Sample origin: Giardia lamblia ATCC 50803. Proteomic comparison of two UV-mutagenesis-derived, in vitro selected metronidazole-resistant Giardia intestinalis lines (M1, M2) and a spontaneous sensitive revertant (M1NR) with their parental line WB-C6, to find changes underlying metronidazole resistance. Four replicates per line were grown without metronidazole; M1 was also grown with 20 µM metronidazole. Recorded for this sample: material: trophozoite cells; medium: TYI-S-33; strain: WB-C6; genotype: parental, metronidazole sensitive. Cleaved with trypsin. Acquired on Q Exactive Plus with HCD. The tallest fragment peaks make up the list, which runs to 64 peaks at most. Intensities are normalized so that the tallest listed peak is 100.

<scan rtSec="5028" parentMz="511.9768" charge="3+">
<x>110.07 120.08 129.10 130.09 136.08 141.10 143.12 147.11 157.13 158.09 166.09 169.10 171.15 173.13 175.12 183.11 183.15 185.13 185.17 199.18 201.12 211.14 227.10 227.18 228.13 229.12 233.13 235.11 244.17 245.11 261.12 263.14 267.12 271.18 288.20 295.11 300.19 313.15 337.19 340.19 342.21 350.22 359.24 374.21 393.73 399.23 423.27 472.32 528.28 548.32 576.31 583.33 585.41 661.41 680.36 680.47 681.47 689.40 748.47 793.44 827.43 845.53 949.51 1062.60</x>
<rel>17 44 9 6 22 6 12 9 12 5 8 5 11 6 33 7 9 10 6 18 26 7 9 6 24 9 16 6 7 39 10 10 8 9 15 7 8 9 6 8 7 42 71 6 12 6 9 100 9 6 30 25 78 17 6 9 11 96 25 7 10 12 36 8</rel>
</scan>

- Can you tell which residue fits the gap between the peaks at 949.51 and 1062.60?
  A residue mass of 113.08, that of leucine or isoleucine (L/I), matches the observed gap of 113.09.

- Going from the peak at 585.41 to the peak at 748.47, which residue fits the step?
  With a residue mass of 163.06, tyrosine (Y) matches the gap of 163.06.

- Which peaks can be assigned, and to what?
  - 175.12: y1 +R
- 288.20: y2 +I
- 359.24: y3 +A
- 472.32: y4 +I
- 585.41: y5 +L
- 748.47: y6 +Y
- 845.53: y7 +P
- 423.27: y7 2+
- 350.22: b3 +IVH
- 576.31: b5 +PE
- 689.40: b6 +I
- 393.73: b7 2+ +P
- 949.51: b8 +Y
- 1062.60: b9 +L
- 158.09: y1-NH3
- 271.18: y2-NH3
- 342.21: y3-NH3
- 185.17: a2
- 548.32: a5
- 661.41: a6
- 157.13: internal IA-CO
- 183.15: internal IP-CO
- 185.13: internal IA
- 199.18: internal LI-CO
- 211.14: internal IP
- 227.10: internal PE
- 227.18: internal LI
- 233.13: internal PY-CO
- 261.12: internal PY
- 340.19: internal PEI
- 374.21: internal IPY
- 110.07: H immonium
- 136.08: Y immonium

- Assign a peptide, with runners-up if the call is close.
  IVHPEIPYLIAIR
Certainty: very high, 99%